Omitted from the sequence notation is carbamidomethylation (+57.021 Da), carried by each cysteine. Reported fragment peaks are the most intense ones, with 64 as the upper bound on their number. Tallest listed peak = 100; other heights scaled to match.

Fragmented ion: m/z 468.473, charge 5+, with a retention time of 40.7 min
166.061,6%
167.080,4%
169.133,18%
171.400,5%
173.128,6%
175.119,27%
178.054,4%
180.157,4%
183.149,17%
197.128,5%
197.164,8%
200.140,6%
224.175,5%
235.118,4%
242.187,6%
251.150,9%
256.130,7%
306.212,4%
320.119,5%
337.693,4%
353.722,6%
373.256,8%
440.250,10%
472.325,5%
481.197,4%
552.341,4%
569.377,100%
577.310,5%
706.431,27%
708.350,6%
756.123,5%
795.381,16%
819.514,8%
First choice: KLPLTQHMSIPSSVIHPVVVR
Est. probability: 0.90
Modified residues: none; Elemental formula: C106H180N30O27S; Backbone bonds with an ion: 7 of 20; Neutral mass: 2337.329 Da; Residues whose order the peaks leave open: K1-L2, P3-V14
Peaks accounted for:
166.061,6% [n/a]
167.080,4% [n/a]
169.133,18% [int. PV-CO]
171.400,5% [n/a]
173.128,6% [n/a]
175.119,27% [y1]
178.054,4% [n/a]
180.157,4% [n/a]
183.149,17% [n/a]
197.128,5% [int. PV]
197.164,8% [n/a]
200.140,6% [n/a]
224.175,5% [b2-H2O]
235.118,4% [int. HP]
242.187,6% [b2]
251.150,9% [int. IH]
256.130,7% [n/a]
306.212,4% [n/a]
320.119,5% [n/a]
337.693,4% [n/a]
353.722,6% [y6(2+)]
373.256,8% [y3]
440.250,10% [int. PLTQ]
472.325,5% [y4]
481.197,4% [n/a]
552.341,4% [n/a]
569.377,100% [y5]
577.310,5% [int. PLTQH]
706.431,27% [y6]
708.350,6% [int. PLTQHM]
756.123,5% [n/a]
795.381,16% [n/a]
819.514,8% [y7]

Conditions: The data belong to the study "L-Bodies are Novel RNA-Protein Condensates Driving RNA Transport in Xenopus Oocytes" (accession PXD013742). Taxonomy: Xenopus laevis. The sample: material: oocyte lysate, cross-linked, size-exclusion void-volume fractions; time: stage II oocyte. Peptides were produced with trypsin as the protease. Acquisition instrument: Q Exactive.